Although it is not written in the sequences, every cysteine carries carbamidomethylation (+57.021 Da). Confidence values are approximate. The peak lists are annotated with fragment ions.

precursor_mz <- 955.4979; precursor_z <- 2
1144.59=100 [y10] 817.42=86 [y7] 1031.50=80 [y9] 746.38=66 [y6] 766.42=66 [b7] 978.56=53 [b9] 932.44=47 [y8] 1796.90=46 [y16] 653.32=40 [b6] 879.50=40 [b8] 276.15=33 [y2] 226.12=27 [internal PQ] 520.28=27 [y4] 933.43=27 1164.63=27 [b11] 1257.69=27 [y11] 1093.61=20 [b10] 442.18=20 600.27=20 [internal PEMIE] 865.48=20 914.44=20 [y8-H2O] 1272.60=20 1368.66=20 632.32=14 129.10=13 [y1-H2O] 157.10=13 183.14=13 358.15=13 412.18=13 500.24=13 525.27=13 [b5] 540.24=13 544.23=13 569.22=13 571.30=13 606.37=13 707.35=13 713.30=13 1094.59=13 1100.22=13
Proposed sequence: LPQGEQLLVDAPEMIEK
Match probability: 0.99
Error: -2.8 ppm; Explained intensity: 74%; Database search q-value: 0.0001; Protein match: Coatomer subunit beta (CEY00_Acc22391, A0A2R6Q2D2); Protein positions: 161-177; Protein's organism: Actinidia chinensis; Observed mass: 1908.981 Da

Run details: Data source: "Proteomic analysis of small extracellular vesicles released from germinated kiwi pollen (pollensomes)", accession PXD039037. The biological source of the sample is Actinidia chinensis. Experimental condition: material: extracellular vesicles from pollen; treatment: germinated pollen; medium: germination medium (10% sucrose, boric acid, calcium nitrate). Proteins were subjected to digestion with trypsin. The spectra were recorded on TripleTOF 6600.